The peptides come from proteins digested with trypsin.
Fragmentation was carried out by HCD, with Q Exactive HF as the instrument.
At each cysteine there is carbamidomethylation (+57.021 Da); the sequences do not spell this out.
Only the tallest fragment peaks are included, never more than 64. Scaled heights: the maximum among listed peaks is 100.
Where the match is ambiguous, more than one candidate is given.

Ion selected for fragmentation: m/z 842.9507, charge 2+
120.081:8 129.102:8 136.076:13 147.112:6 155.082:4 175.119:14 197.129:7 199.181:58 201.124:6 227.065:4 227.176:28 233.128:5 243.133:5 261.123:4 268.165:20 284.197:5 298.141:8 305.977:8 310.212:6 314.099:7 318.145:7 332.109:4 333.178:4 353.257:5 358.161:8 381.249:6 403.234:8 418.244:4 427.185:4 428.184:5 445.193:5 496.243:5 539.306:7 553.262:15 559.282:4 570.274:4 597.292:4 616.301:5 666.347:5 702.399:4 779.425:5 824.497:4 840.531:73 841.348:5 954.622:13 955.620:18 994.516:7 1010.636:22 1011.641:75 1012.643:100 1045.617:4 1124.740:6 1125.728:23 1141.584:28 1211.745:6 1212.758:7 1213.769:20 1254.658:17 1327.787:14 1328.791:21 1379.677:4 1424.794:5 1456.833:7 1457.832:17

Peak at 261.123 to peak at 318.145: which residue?
The residue matching the gap of 57.022 is glycine (G), residue mass 57.021.

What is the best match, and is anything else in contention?
YPGLIFSQILGYGEK - near certain, 99%

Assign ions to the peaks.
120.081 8 imm(F)
129.102 8 y1-H2O+
136.076 13 imm(Y)
147.112 6 y1+
155.082 4 unknown
175.119 14 unknown
197.129 7 unknown
199.181 58 unknown
201.124 6 unknown
227.065 4 unknown
227.176 28 unknown
233.128 5 a2+
243.133 5 unknown
261.123 4 b2+
268.165 20 unknown
284.197 5 unknown
298.141 8 unknown
305.977 8 unknown
310.212 6 unknown
314.099 7 unknown
318.145 7 b3+
332.109 4 unknown
333.178 4 y3+
353.257 5 unknown
358.161 8 unknown
381.249 6 unknown
403.234 8 unknown
418.244 4 unknown
427.185 4 unknown
428.184 5 unknown
445.193 5 unknown
496.243 5 y4+
539.306 7 unknown
553.262 15 y5+
559.282 4 unknown
570.274 4 unknown
597.292 4 unknown
616.301 5 unknown
666.347 5 y6+
702.399 4 unknown
779.425 5 y7+
824.497 4 unknown
840.531 73 unknown
841.348 5 unknown
954.622 13 unknown
955.620 18 unknown
994.516 7 y9+
1010.636 22 unknown
1011.641 75 unknown
1012.643 100 unknown
1045.617 4 unknown
1124.740 6 unknown
1125.728 23 unknown
1141.584 28 y10+
1211.745 6 unknown
1212.758 7 unknown
1213.769 20 unknown
1254.658 17 y11+
1327.787 14 unknown
1328.791 21 unknown
1379.677 4 unknown
1424.794 5 y13+
1456.833 7 unknown
1457.832 17 unknown

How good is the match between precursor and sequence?
The calculated m/z is 842.9509, so the error is -0.2 ppm.